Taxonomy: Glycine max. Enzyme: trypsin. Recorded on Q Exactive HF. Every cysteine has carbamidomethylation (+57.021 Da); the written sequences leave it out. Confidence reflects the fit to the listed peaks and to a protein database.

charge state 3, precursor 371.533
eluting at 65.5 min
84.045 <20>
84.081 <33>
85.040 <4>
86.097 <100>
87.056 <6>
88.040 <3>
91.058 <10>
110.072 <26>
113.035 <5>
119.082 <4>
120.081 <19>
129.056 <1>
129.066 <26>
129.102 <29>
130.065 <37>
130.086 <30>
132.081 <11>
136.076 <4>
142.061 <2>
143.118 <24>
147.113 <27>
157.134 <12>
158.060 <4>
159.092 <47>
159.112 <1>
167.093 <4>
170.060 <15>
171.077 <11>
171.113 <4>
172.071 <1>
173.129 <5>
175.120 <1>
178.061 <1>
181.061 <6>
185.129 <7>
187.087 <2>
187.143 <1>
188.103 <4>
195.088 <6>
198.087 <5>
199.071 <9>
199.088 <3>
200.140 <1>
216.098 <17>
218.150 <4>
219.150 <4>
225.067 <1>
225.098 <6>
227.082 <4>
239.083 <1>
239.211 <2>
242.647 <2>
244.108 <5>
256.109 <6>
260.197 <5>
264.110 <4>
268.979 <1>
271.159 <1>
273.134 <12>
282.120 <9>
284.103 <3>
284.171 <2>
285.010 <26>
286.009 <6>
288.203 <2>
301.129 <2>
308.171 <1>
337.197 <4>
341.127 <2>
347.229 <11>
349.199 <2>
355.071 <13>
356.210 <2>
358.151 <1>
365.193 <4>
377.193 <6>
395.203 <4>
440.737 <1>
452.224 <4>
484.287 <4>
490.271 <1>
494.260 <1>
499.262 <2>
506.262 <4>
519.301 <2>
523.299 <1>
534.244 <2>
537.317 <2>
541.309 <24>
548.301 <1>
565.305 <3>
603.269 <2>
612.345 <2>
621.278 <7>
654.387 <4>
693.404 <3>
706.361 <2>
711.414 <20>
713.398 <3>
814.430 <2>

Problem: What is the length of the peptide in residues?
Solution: The peptide is 10 residues long.

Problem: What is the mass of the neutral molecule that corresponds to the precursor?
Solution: 1111.577 Da, found by subtracting 1.00728 from the m/z and multiplying the difference by 3.

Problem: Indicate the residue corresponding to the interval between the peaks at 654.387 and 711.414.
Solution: Subtraction gives 57.027, which matches the residue mass of glycine (G) (57.021).

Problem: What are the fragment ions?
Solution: imm(K-NH3) = 84.08; imm(L/I) = 86.10; imm(N) = 87.06; imm(H) = 110.07; y1-H2O = 129.10; y1-NH3 = 130.09; internal GI-CO = 143.12; y1 = 147.11; imm(W) = 159.09; internal GH-CO = 167.09; internal GI = 171.11; a2 = 188.10; internal GH = 195.09; b2-H2O = 198.09; b2-NH3 = 199.07; b2 = 216.10; internal HS = 225.10; y4 2+ = 242.65; internal WG = 244.11; y2 = 260.20; internal GHS-H2O = 264.11; y5 2+ = 271.16; internal NW-CO = 273.13; internal GHS = 282.12; internal NW = 301.13; internal IGH = 308.17; y3 = 347.23; y7 2+ = 356.21; internal NWG = 358.15; internal GIGH = 365.19; internal IGHS = 395.20; y8-NH3 2+ = 440.74; y4 = 484.29; y5-H2O = 523.30; y5 = 541.31; y6 = 654.39; y7-H2O = 693.40; y7 = 711.41

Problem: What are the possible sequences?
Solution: TNWGIGHSIK (confidence 0.99)

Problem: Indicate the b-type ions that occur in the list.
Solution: b2.

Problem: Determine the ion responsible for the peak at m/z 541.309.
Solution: The peak at m/z 541.309 is assigned to y5, which represents the last 5 residues (GHSIK), charge 1+.